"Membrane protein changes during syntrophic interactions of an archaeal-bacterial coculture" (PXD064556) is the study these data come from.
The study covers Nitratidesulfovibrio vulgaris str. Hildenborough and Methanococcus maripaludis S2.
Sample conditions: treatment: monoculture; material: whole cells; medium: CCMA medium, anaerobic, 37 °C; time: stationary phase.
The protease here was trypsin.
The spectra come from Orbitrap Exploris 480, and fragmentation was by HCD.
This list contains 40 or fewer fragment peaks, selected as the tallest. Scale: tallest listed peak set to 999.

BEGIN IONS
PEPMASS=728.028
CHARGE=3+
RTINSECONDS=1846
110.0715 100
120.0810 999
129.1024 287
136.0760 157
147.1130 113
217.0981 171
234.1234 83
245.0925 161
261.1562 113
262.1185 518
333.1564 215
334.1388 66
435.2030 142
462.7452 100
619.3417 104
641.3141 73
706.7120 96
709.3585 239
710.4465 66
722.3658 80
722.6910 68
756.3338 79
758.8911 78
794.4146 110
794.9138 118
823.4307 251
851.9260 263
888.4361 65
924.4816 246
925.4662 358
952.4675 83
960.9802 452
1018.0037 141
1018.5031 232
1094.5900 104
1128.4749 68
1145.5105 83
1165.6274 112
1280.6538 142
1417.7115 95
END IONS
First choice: FNAFDAVHDAGITGFTKENK
Confidence: 0.99
Modified residues: none
Calculated mass: 2181.0491 Da
Cleavages seen: 16 of 19
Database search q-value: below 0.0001
Protein match: Conserved hypothetical archaeal protein (MMP0358, Q6M0B3)
Residues: 187-206
Protein's organism: Methanococcus maripaludis
Precursor neutral mass: 2181.062 Da
Residues whose order the peaks leave open: G14-F15, T16-E18
Interpreted peaks: 120.08 Imm-F; 262.12 b2; 960.98 y18^2+; 925.47 y17^2+; 129.10 y1-18; 851.93 y16^2+; 823.43 y7; 924.48 y8; 709.36 y13^2+; 1018.50 y19^2+ isotope; 333.16 b3; 245.09 b2-17; 1280.65 y12; 1018.00 y19^2+; 794.91 y15^2+ isotope; 147.11 y1; 261.16 y2; 1165.63 y11; 794.41 y15^2+; 619.34 y5; 1094.59 y10; 462.75 y8^2+; 110.07 Imm-H; 1417.71 y13; 1145.51 b11; 952.47 b18-18^2+; 234.12 a2; 758.89 y14^2+; 1128.47 b11-17; 334.14 int. AFD; 888.44 b17-17^2+